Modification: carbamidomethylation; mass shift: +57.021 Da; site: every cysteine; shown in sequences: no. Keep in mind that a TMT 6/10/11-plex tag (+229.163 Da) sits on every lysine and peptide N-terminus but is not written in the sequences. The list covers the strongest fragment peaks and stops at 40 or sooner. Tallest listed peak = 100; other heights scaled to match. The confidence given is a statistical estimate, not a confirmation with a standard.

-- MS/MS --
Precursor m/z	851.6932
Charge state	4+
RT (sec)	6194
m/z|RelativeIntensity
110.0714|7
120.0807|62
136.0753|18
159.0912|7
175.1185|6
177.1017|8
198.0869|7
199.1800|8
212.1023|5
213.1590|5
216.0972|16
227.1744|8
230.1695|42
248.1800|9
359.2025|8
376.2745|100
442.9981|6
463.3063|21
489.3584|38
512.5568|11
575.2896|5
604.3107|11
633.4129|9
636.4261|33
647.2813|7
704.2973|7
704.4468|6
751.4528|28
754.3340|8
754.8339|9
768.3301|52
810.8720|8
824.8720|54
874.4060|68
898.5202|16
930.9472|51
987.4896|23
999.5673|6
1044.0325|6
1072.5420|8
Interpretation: TASDDRECENQLVLLLGFNTFDFIK, 99%
PTMs: only the fixed ones; Formula: C146[13C]8H241N35[15N]2O47S; Theoretical neutral mass: 3402.7535 Da; Precursor error: -2.9 ppm; Species: Mus musculus
Fragment ions: {"y1": 376.27, "y2": 489.36, "y3": 636.43, "y4": 751.45, "y5": 898.52, "y6": 999.57, "b4": 604.31, "b9++": 647.28, "b10++": 704.30, "b11++": 768.33, "b12++": 824.87, "b13++": 874.41, "b14++": 930.95, "b15++": 987.49, "b16++": 1044.03, "b17++": 1072.54, "internal-NT-H2O": 198.09, "internal-LL-CO": 199.18, "internal-LV": 213.16, "internal-NT": 216.10, "internal-LL": 227.17, "immonium F": 120.08, "cleaved tag": 230.17}

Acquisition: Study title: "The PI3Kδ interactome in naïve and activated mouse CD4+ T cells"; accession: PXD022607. The origin of the sample is Mus musculus. Digested with trypsin. Run on Q Exactive Plus, fragmented with HCD.